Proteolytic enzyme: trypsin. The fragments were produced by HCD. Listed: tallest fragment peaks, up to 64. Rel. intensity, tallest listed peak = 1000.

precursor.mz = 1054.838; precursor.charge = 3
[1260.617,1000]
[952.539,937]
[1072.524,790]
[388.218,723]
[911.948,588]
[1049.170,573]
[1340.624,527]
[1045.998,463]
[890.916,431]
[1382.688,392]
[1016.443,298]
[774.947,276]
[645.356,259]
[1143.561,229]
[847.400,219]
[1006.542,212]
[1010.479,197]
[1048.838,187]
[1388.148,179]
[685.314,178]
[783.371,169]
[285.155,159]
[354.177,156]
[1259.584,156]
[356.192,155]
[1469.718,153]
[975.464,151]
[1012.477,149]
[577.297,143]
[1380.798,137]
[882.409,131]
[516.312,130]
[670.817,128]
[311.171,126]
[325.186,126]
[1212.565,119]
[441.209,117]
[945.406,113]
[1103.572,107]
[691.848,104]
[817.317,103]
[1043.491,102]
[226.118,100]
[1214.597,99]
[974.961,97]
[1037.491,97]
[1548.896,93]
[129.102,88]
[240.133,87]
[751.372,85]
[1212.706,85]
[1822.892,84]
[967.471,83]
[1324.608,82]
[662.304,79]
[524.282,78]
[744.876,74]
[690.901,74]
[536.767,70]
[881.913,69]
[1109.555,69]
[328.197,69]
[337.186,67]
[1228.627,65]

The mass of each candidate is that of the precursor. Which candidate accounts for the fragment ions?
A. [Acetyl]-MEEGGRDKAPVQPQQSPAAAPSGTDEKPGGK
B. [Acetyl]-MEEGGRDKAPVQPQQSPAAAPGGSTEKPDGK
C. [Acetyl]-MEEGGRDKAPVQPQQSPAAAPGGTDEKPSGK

Option: C; peptide: [Acetyl]-MEEGGRDKAPVQPQQSPAAAPGGTDEKPSGK.

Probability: 99%
Annotation: 388.218 = y4, 516.312 = y5, 645.356 = y6, 975.464 = y10, 1072.524 = y11, 536.767 = y11 2+, 1143.561 = y12, 1214.597 = y13, 1382.688 = y15, 691.848 = y15 2+, 1469.718 = y16, 1822.892 = y19, 911.948 = y19 2+, 1109.555 = y23 2+, 817.317 = b7, 945.406 = b8, 1016.443 = b9, 1212.565 = b11, 1340.624 = b12, 670.817 = b12 2+, 783.371 = b14 2+, 847.400 = b15 2+, 890.916 = b16 2+, 974.961 = b18 2+, 1010.479 = b19 2+, 1045.998 = b20 2+, 1259.584 = b25 2+, 1388.148 = b27 2+, 129.102 = y1-H2O, 967.471 = y20-NH3 2+, 662.304 = b12-NH3 2+, 881.913 = b16-H2O 2+, 882.409 = b16-NH3 2+, 1037.491 = b20-NH3 2+, 1048.838 = precursor-H2O 3+, 1049.170 = precursor-NH3 3+, 226.118 = int QP, 240.133 = int PAA, 311.171 = int PAAA, 325.186 = int PVQ, 354.177 = int QPQ, 441.209 = int PQQS